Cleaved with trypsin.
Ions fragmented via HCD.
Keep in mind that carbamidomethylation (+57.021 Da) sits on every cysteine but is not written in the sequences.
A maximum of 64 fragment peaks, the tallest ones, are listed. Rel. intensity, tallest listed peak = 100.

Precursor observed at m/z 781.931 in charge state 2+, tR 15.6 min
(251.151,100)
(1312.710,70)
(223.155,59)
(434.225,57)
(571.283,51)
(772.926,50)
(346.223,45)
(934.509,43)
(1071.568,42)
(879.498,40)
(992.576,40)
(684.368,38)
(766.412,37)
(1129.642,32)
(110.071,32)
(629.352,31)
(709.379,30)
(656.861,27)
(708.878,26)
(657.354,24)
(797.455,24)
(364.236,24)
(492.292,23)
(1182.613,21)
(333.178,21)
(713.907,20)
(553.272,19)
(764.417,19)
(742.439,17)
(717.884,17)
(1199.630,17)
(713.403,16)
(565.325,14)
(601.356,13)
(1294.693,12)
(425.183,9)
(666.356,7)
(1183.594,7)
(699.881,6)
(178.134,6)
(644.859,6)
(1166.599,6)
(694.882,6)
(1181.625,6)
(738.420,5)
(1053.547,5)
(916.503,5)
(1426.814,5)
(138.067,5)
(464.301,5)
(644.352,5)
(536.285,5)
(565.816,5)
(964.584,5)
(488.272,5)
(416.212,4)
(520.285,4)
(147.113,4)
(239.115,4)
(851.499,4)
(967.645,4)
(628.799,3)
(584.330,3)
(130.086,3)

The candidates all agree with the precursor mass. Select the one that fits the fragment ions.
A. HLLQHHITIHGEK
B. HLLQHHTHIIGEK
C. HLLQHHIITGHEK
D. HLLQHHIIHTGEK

Which one? D, HLLQHHIIHTGEK. The matched b and y ions number 19 for A, 18 for B, 20 for C and 24 for D.

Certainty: very high, 99%
Assigned peaks:
251.151,b2
1312.710,y11
223.155,a2
434.225,y4
571.283,y5
772.926,precursor-H2O++
346.223,b3-H2O
934.509,y8
1071.568,y9
879.498,b7
992.576,b8
684.368,y6
766.412,b6
1129.642,b9
110.071,imm H
629.352,b5
709.379,b12++ iso1
656.861,y11++
708.878,b12++
797.455,y7
364.236,b3
492.292,b4
1182.613,y10-NH3
333.178,y3
713.907,y12++ iso1
553.272,y5-H2O
1199.630,y10
713.403,y12++
565.325,b9++
601.356,a5
1294.693,y11-H2O
666.356,y6-H2O
699.881,b12-H2O++
644.859,b11++ iso1
1181.625,y10-H2O
738.420,a6
1053.547,y9-H2O
916.503,y8-H2O
464.301,a4
644.352,b11++
536.285,y9++
964.584,a8
416.212,y4-H2O
147.113,y1
239.115,internal-HT
851.499,a7
130.086,y1-NH3